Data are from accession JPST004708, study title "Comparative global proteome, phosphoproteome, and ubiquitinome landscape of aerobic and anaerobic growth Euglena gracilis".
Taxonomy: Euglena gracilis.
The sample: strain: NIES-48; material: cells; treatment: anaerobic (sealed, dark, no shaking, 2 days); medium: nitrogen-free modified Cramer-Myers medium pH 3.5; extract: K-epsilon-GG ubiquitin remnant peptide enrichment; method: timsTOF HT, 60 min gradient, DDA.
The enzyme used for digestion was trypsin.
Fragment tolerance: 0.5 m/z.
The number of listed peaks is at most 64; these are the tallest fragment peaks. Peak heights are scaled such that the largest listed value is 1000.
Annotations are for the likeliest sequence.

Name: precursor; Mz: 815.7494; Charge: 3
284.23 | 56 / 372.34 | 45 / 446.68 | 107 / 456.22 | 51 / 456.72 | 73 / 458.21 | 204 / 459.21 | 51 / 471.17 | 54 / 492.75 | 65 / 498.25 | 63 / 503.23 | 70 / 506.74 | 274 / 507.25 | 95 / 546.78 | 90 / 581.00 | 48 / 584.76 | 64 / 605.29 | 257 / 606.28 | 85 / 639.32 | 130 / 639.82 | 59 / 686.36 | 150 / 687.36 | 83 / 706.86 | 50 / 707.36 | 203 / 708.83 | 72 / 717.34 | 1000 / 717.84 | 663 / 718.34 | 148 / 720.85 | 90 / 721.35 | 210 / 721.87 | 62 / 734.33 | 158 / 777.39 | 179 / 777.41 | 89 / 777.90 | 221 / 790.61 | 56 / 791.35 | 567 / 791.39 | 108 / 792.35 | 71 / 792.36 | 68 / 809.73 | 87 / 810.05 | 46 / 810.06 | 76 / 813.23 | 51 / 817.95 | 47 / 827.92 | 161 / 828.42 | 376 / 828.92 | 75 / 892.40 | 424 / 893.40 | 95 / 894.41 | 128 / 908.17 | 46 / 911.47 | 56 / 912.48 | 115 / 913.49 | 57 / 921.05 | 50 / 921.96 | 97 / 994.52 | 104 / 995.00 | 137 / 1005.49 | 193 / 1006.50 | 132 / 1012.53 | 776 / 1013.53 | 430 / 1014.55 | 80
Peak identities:
717.34 → y13^2+
1012.53 → b9
791.35 → y7
1013.53 → b9 iso1
892.40 → y8
828.42 → b15^2+
506.74 → b9^2+
605.29 → y5
777.90 → b14^2+
721.35 → b13^2+
458.21 → y4
1005.49 → y9
734.33 → y6
686.36 → b5
995.00 → b18^2+
1006.50 → y9 iso1
639.32 → b12^2+
894.41 → b8-NH3
446.68 → y8^2+
893.40 → y8 iso1
809.73 → precursor-H2O^3+
606.28 → y5 iso1
687.36 → b5 iso1
503.23 → y9^2+
584.76 → y10^2+
911.47 → b8
456.22 → b8^2+
459.21 → y4 iso1
921.05 → b17^2+
Peptide candidates: {"RPVWFPGATPPAYLTGEFPADR": "90%"}
Precursor mass error: -0.5 ppm
Explained intensity: 65%
Measured neutral mass: 2444.226 Da
Order not fixed by the main ion series: R1-F5, P6-A8, P10-A12, P19-R22